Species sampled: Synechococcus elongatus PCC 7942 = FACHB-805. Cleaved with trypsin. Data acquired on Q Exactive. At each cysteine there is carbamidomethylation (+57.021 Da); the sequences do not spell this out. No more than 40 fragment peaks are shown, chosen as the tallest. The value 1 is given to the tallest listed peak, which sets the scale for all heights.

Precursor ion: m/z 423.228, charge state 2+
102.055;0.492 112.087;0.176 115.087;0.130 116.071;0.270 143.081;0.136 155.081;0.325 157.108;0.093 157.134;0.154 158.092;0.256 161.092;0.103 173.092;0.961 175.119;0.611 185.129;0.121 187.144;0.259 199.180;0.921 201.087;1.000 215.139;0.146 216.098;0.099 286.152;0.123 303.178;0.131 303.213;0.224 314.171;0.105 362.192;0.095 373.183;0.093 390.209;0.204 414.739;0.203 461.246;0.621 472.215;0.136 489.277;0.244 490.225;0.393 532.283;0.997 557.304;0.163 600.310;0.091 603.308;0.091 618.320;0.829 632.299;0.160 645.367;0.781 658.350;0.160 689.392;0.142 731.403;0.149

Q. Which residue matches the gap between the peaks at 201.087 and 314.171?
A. They sit 113.084 apart, and that matches leucine or isoleucine (L/I) (residue mass 113.084).

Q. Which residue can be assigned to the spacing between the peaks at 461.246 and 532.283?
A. Taking the difference yields 71.037, in agreement with alanine (A), residue mass 71.037.

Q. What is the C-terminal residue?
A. R, arginine.

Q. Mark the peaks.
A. 102.055: imm(E) | 112.087: imm(R-NH3) | 115.087: int(AA-CO) | 143.081: int(AA) | 157.108: y1-H2O | 157.134: int(LA-CO) | 158.092: y1-NH3 | 173.092: a2 | 175.119: y1 | 185.129: int(LA) | 201.087: b2 | 216.098: int(SQ) | 286.152: y2-NH3 | 303.178: y2 | 314.171: b3 | 373.183: y3-NH3 | 390.209: y3 | 461.246: y4 | 532.283: y5 | 645.367: y6

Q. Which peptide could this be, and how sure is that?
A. AELAASQR - secure

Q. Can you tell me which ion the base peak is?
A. The ion at m/z 201.087 is b2, corresponding to the first 2 residues (AE), charge 1+.